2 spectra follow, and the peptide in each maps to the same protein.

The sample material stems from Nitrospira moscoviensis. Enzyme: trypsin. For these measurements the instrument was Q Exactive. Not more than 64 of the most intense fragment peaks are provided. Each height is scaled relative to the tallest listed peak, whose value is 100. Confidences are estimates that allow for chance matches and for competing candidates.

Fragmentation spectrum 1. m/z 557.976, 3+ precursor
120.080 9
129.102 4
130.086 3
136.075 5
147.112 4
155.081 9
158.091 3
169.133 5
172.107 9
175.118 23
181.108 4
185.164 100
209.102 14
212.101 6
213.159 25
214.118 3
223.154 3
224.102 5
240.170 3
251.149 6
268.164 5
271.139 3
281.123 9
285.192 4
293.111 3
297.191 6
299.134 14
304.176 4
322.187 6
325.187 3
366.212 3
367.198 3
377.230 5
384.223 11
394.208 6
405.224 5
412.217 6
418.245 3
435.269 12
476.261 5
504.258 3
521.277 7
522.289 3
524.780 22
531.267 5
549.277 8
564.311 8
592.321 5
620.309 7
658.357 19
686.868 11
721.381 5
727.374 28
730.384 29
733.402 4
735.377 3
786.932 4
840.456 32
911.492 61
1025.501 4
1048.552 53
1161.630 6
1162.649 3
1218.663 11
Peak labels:
y1+	175.12
y3+	435.27
y4+	564.31
y5+	727.37
y6+	840.46
y7+	911.49
y8+	1048.55
y8++	524.78
y9+	1161.63
y10+	1218.66
y11++	658.36
y12++	686.87
y13++	730.38
y14++	786.93
b2+	213.16
y1-NH3+	158.09
y3-NH3+	418.25
y6-NH3++	412.22
y13-H2O++	721.38
a2+	185.16
internal-GP	155.08
internal-HA-CO	181.11
internal-HA	209.10
internal-GPG	212.10
internal-LH-CO	223.15
internal-LH	251.15
internal-PGL	268.16
internal-YE	293.11
internal-SGPG	299.13
internal-LHA	322.19
internal-GPGL	325.19
internal-PGLH	405.22
internal-PGLHA	476.26
imm(F)	120.08
imm(Y)	136.08
Candidate peptides:
1. VLSGPGLHAIYEFIR	0.99

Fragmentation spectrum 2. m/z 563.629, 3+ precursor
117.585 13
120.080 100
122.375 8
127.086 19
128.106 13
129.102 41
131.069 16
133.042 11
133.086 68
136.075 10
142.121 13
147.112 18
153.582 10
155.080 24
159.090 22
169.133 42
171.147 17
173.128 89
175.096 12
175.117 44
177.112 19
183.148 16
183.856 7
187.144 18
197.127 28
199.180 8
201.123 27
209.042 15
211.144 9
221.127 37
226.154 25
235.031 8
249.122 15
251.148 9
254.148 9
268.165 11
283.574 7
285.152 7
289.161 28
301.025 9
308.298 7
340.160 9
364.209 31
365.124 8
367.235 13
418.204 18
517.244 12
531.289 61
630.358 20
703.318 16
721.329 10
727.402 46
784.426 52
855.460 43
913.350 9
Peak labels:
y1+	175.12
y2+	289.16
y3+	418.20
y4+	531.29
y5+	630.36
y6+	727.40
y6++	364.21
y7+	784.43
y8+	855.46
b5+	517.24
b7+	721.33
b2-H2O+	197.13
b3-H2O+	268.17
b7-H2O+	703.32
a2+	187.14
internal-GP-CO	127.09
internal-GP	155.08
internal-GPV	254.15
internal-C[+57.0215]FG	365.12
internal-GPVI	367.24
imm(F)	120.08
imm(C(cam))	133.04
Candidate peptides:
1. LTAAC[+57.0215]FGIAGPVIENR	0.99

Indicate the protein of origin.
Glucokinase (glk, A0A0K2G7X1).

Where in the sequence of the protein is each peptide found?
LTAACFGIAGPVIENR (79-94), VLSGPGLHAIYEFIR (213-227).

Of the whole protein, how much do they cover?
9% (31 of 355 residues).